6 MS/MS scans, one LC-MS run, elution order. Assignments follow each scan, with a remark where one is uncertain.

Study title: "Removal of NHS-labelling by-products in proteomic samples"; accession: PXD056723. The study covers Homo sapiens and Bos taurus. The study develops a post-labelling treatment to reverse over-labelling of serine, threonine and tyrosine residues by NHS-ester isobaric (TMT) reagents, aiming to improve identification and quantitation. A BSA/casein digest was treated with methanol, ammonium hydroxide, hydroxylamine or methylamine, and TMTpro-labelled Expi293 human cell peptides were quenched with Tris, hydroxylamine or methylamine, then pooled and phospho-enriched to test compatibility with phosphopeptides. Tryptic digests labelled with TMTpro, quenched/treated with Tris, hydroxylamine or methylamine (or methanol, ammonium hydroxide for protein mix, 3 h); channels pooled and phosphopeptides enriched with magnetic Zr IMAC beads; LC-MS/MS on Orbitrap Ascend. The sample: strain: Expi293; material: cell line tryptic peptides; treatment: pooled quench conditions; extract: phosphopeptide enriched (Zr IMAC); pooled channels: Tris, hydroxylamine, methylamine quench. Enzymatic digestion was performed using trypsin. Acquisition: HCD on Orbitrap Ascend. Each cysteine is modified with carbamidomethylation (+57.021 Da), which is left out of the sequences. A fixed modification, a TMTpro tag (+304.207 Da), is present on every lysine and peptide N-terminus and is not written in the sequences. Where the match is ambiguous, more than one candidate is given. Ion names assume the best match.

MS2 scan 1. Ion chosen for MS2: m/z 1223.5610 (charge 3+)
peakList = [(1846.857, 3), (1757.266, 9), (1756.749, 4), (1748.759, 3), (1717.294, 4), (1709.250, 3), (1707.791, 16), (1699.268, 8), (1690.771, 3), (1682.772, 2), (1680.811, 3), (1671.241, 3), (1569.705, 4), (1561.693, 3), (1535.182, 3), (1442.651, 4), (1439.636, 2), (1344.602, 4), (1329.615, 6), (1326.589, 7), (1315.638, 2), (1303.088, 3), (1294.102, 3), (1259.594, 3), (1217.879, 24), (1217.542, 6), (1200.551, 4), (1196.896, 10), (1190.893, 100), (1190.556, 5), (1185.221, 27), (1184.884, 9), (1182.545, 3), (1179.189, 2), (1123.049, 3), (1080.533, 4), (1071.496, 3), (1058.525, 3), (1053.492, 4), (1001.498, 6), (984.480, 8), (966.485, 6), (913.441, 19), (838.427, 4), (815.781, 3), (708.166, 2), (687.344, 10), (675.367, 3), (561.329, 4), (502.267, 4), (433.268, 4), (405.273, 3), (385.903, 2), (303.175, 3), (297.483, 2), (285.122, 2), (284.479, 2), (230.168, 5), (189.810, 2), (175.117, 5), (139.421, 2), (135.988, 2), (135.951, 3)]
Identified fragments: y1 at 175.117 | y2 at 303.175 | y4 at 502.267 | y6 at 687.344 | y8 at 913.441 | y9 at 984.480 | y10 at 1071.496 | y11 at 1200.551 | b1 at 433.268 | b2 at 561.329 | b3 at 675.367 | b4 at 838.427 | b5 at 966.485 | b6 at 1080.533 | b11 at 1569.705 | b12^2+ at 1001.498 | b13^2+ at 1058.525 | b14^2+ at 1123.049 | y10-H2O at 1053.492 | y11-H2O at 1182.545 | y13-H3PO4 at 1326.589 | y22-H3PO4^2+ at 1303.088 | b18-H3PO4^2+ at 1294.102 | b19-H3PO4^2+ at 1329.615 | b21-H3PO4^2+ at 1442.651 | b23-H3PO4^2+ at 1535.182 | a1 at 405.273 | precursor-H3PO4^3+ at 1190.893 | precursor-H2O^3+ at 1217.542 | precursor-NH3^3+ at 1217.879
Plausible peptides:
1. QQNYQNSESGEKNEGS(+79.97)ESAPEGQAQQR - weak
2. QQNYQNSESGEKNEGSES(+79.97)APEGQAQQR - very weak
The fragments leave the site open.
Neutral mass: 3667.661 Da

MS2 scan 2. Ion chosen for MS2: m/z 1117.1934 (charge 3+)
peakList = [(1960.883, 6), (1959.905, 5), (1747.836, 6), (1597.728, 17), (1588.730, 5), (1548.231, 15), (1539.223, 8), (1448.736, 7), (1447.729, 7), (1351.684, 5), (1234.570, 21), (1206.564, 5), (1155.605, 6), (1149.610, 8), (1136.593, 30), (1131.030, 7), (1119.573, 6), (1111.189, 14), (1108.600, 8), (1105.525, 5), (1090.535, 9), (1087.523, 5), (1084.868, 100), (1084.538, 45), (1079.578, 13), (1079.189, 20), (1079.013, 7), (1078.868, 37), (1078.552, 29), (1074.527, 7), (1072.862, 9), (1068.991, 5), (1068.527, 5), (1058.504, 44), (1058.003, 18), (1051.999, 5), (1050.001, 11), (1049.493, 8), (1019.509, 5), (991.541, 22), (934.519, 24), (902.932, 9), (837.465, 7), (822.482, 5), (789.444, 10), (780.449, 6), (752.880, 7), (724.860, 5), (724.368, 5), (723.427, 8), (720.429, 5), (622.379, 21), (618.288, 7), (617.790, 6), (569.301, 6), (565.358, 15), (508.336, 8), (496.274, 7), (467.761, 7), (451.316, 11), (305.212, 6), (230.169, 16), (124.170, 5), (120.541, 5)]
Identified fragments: y1 at 451.316 | y2 at 508.336 | y3 at 565.358 | y4 at 622.379 | y5 at 723.427 | y6 at 780.449 | y7 at 837.465 | y8 at 934.519 | y8^2+ at 467.761 | y9 at 991.541 | y9^2+ at 496.274 | y11 at 1149.610 | y15 at 1447.729 | y15^2+ at 724.368 | y16^2+ at 752.880 | y26^2+ at 1058.003 | b4 at 720.429 | b7 at 1105.525 | b8 at 1234.570 | b8^2+ at 617.790 | y26-NH3^2+ at 1049.493 | b5-H3PO4 at 789.444 | b7-H2O at 1087.523 | b8-H3PO4 at 1136.593 | precursor-NH3^3+ at 1111.189 | cleaved tag at 305.212 | b8^2+ iso1 at 618.288 | y26-NH3^2+ iso1 at 1050.001 | y26^2+ iso1 at 1058.504 | y15 iso1 at 1448.736
Plausible peptides:
1. ARTSS(+79.97)FAEPGGGGGGGGGGPGGSASGPGGTGGGK picked at isotope +1 - moderate
2. ARTS(+79.97)SFAEPGGGGGGGGGGPGGSASGPGGTGGGK picked at isotope +1 - very weak
The fragments leave the site open.
Neutral mass: 3348.558 Da (M+1 peak)

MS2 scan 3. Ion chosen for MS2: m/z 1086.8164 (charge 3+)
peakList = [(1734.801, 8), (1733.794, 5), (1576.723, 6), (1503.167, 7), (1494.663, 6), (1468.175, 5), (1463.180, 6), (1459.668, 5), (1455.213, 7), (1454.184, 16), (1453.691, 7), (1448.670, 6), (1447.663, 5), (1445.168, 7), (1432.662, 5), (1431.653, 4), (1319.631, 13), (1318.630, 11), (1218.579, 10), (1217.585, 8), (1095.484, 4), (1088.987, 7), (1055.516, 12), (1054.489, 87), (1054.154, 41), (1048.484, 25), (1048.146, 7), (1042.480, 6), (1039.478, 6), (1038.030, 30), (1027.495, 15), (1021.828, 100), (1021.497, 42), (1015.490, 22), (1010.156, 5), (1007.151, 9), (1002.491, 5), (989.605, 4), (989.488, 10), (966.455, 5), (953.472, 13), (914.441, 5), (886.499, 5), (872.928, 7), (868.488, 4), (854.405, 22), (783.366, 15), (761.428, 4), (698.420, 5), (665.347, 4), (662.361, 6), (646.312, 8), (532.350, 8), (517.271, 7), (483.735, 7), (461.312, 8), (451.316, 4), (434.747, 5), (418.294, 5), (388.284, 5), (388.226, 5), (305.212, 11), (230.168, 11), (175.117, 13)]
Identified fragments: y1 at 175.117 | y3 at 388.226 | y4 at 517.271 | y5 at 646.312 | y6 at 783.366 | y7 at 854.405 | y8 at 953.472 | y10 at 1217.585 | y11 at 1318.630 | y12 at 1447.663 | y15 at 1733.794 | b1 at 461.312 | b2 at 532.350 | y19-NH3^2+ at 1088.987 | b4-H3PO4 at 698.420 | b6-H3PO4 at 966.455 | b6-H3PO4^2+ at 483.735 | cleaved tag at 305.212 | y10 iso1 at 1218.579 | y11 iso1 at 1319.631 | y12 iso1 at 1448.670 | y15 iso1 at 1734.801
Plausible peptides:
1. RAPS(+79.97)TS(+79.97)PSFEGTQETYTVAHEENVR picked at isotope +1 - weak
2. RAPST(+79.97)S(+79.97)PSFEGTQETYTVAHEENVR picked at isotope +1 - very weak
3. RAPSTS(+79.97)PS(+79.97)FEGTQETYTVAHEENVR picked at isotope +1 - very weak
4. RAPS(+79.97)TSPS(+79.97)FEGTQETYTVAHEENVR picked at isotope +1 - very weak
The fragments leave the site open.
Neutral mass: 3257.427 Da (M+1 peak)

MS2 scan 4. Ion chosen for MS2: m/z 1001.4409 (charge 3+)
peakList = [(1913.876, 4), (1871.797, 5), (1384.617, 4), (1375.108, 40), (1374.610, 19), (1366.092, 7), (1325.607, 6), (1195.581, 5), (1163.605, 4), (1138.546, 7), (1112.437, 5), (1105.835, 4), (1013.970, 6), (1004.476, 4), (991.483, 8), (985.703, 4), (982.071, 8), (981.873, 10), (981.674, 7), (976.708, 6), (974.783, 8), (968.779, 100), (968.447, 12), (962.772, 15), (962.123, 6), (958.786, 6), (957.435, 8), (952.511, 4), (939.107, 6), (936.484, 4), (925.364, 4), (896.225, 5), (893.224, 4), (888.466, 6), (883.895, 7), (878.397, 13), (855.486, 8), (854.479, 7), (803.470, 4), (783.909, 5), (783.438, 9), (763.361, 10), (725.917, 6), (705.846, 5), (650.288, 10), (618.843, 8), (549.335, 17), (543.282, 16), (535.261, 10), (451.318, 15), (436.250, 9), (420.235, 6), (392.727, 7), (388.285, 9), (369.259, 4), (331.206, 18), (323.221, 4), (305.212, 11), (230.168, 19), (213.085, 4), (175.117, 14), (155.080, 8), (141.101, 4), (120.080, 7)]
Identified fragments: y1 at 175.117 | y9^2+ at 705.846 | y10^2+ at 763.361 | b1 at 420.235 | b2 at 535.261 | b3 at 650.288 | b5 at 878.397 | b6 at 991.483 | b7 at 1138.546 | b8 at 1195.581 | y13-H3PO4^2+ at 883.895 | y14-H3PO4^2+ at 957.435 | y15-H3PO4^2+ at 1013.970 | precursor-H3PO4^3+ at 968.779 | imm. F at 120.080 | cleaved tag at 305.212
Plausible peptides:
1. DDDIDLFGS(+79.97)DDEEESEEAKR - moderate
2. DDDIDLFGSDDEEES(+79.97)EEAKR - very weak
The fragments leave the site open.
Neutral mass: 3001.301 Da

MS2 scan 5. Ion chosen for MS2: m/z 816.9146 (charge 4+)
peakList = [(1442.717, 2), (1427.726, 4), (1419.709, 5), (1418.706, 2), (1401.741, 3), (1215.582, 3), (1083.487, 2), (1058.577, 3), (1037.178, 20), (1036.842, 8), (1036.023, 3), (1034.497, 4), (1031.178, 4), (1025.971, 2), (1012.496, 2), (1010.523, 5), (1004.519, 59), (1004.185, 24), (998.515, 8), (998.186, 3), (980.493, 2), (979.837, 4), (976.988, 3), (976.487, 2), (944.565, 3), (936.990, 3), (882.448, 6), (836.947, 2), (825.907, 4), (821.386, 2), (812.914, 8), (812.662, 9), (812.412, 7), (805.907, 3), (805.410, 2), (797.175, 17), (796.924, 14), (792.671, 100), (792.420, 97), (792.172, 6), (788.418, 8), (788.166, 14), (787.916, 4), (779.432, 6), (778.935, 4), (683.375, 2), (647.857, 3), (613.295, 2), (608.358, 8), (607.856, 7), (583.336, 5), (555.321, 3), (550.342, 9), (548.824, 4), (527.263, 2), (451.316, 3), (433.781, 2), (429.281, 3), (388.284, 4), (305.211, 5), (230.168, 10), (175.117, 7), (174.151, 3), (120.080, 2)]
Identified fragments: y1 at 175.117 | y4^2+ at 429.281 | y6^2+ at 550.342 | y7^2+ at 607.856 | y10^2+ at 778.935 | b2^2+ at 433.781 | b4^2+ at 548.824 | b5-H3PO4^2+ at 583.336 | b6-H3PO4^2+ at 647.857 | b7-H3PO4^2+ at 683.375 | b9-H3PO4^2+ at 805.410 | b12-H3PO4^2+ at 976.487 | precursor-H3PO4^4+ at 792.172 | precursor-NH3^4+ at 812.412 | cleaved tag at 305.211 | y7^2+ iso1 at 608.358 | y10^2+ iso1 at 779.432 | precursor-H3PO4^4+ iso1 at 792.420 | precursor-H3PO4^4+ iso2 at 792.671 | b9-H3PO4^2+ iso1 at 805.907 | precursor-NH3^4+ iso1 at 812.662 | precursor-NH3^4+ iso2 at 812.914 | b12-H3PO4^2+ iso1 at 976.988
Plausible peptides:
1. KETES(+79.97)EAEDNLDDLEKHLR picked at isotope +1 - weak
2. KETES(+79.97)EAEDN(+0.98)LDDLEKHLR - very weak
Either deamidation, or the instrument picked a heavier isotope.
Neutral mass: 3263.629 Da (M+1 peak)

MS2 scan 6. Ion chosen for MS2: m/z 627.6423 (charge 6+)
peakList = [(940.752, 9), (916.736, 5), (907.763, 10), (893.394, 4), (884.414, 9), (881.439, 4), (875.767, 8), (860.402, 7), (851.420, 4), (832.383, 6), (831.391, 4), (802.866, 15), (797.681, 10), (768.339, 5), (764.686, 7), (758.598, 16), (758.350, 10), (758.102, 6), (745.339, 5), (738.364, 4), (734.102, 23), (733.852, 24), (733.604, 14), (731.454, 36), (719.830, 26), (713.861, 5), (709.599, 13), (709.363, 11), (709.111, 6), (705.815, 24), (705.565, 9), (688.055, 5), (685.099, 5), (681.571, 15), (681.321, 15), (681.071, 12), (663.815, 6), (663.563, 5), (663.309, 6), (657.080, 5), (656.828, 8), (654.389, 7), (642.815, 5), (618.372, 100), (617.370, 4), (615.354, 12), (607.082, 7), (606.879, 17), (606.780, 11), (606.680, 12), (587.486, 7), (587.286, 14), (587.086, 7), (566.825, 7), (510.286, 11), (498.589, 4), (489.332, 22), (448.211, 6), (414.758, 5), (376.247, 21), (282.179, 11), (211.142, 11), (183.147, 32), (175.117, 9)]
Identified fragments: y1 at 175.117 | y4 at 448.211 | y7 at 745.339 | y11^2+ at 606.780 | y13^2+ at 719.830 | y24^3+ at 916.736 | b1 at 376.247 | b2 at 489.332 | b3 at 618.372 | b4 at 731.454 | y15-H3PO4^2+ at 802.866 | internal-PLA at 282.179
Plausible peptides:
1. ALELPLAASSIPRPRT(+79.97)PS(+79.97)PESHRSPAEGSER picked at isotope +1 - very weak
2. ALELPLAAS(+79.97)SIPRPRTPS(+79.97)PESHRSPAEGSER picked at isotope +1 - very weak
3. ALELPLAASS(+79.97)IPRPRTPS(+79.97)PESHRSPAEGSER picked at isotope +1 - very weak
The fragments leave the site open.
Neutral mass: 3759.810 Da (M+1 peak)